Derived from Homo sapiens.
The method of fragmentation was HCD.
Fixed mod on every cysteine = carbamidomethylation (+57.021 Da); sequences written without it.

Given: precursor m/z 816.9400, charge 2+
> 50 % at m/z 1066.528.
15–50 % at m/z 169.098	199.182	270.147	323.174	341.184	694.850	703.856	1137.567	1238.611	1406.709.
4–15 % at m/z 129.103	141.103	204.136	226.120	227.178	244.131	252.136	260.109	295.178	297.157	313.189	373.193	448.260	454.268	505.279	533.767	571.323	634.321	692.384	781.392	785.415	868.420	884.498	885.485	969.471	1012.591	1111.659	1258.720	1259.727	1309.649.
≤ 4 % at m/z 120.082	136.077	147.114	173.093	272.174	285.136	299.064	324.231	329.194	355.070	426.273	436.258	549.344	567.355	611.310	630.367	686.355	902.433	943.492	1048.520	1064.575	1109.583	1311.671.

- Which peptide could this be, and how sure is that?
  LLPATAPTSFEGPFGK
Confidence: very strong
Other contenders: -

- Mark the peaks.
  y1 (147.11); y2 (204.14); y4 (448.26); y5 (505.28); y6 (634.32); y7 (781.39); y8 (868.42); y9 (969.47); y10 (1066.53); y10^2 (533.77); y11 (1137.57); y12 (1238.61); y13 (1309.65); y14 (1406.71); y14^2 (703.86); b2 (227.18); b3 (324.23); b6 (567.36); y1-H2O (129.10); y10-H2O (1048.52); y14-H2O^2 (694.85); b6-H2O (549.34); a2 (199.18); int. PA-CO (141.10); int. PA (169.10); int. AT (173.09); int. ATA-H2O (226.12); int. ATA (244.13); int. PAT-H2O (252.14); int. PAT (270.15); int. PATA (341.18); imm F (120.08)

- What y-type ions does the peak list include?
  y1, y2, y4, y5, y6, y7, y8, y9, y10, y11, y12, y13 and y14.

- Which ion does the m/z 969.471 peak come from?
  The annotation at m/z 969.471 is y9, which stands for the last 9 residues (TSFEGPFGK), charge 1+.

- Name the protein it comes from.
  Arrestin domain-containing protein 1 (ARRDC1, Q8N5I2), residues 91 to 106.

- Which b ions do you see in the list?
  b2, b3 and b6.